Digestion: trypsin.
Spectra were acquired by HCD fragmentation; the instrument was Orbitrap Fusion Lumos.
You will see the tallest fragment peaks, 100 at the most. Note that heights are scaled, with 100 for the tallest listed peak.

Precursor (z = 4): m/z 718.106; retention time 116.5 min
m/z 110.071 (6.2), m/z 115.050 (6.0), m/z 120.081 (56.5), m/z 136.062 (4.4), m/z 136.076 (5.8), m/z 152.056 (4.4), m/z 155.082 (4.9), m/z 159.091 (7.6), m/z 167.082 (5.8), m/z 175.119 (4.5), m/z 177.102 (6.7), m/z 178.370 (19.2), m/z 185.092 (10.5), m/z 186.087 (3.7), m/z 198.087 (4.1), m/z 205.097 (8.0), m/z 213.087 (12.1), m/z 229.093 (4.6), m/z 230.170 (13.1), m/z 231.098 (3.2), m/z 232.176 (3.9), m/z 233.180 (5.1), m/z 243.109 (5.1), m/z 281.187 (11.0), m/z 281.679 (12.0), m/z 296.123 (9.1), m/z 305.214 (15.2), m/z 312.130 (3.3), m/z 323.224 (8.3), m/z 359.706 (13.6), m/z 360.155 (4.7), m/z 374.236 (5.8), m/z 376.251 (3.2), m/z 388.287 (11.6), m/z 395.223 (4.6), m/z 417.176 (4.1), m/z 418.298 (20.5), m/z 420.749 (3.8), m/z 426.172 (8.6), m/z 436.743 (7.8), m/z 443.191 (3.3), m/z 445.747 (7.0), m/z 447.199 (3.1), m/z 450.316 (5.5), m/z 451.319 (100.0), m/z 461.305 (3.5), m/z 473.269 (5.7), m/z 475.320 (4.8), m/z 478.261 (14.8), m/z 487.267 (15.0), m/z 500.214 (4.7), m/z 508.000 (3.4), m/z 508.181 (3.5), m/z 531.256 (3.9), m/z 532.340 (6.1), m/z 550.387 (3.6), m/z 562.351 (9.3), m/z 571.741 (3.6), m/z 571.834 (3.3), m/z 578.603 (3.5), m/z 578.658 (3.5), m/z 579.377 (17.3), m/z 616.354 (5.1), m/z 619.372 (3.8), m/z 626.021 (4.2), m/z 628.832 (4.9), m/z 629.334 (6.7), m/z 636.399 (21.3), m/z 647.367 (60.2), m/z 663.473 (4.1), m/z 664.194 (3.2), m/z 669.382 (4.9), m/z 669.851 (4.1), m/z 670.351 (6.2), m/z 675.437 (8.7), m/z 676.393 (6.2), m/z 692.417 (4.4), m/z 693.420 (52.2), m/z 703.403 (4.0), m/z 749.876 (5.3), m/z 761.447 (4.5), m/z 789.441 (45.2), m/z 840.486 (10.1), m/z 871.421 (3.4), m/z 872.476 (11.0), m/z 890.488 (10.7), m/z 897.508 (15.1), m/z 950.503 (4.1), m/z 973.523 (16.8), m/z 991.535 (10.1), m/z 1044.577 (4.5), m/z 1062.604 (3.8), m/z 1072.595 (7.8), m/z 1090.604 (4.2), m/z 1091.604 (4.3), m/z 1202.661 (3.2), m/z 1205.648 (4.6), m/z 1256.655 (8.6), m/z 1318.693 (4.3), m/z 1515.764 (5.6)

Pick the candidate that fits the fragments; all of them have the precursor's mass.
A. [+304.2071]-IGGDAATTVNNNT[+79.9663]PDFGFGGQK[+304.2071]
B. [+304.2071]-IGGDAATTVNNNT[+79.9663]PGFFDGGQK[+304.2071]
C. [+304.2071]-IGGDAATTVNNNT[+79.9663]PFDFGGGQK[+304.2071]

Answer A: [+304.2071]-IGGDAATTVNNNT[+79.9663]PDFGFGGQK[+304.2071]. Per candidate, the matched b and y ions number 19 for A, 16 for B and 16 for C.

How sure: 99%
Peaks accounted for:
internal GG	115.050
imm F	120.081
internal FG-CO	177.102
internal PD-CO	185.092
internal GQ	186.087
internal FG	205.097
internal PD	213.087
internal NN	229.093
internal GGQ	243.109
y2-NH3^2	281.679
tag ion	305.214
internal PDF	360.155
internal PDFG	417.176
b1	418.298
y5^2	420.749
y1	451.319
b2	475.320
b3	532.340
y2-NH3	562.351
y2	579.377
y3-NH3	619.372
y9^2	628.832
y9^2 isotope	629.334
y3	636.399
b4	647.367
y10-H3PO4^2	670.351
y4-NH3	676.393
y4	693.420
a6	761.447
b6	789.441
y5	840.486
b7-H2O	872.476
b7	890.488
y6	897.508
b8-H2O	973.523
b8	991.535
y7	1044.577
a9	1062.604
b9-H2O	1072.595
b9	1090.604
b9 isotope	1091.604
y9	1256.655
b11	1318.693
b13-H3PO4	1515.764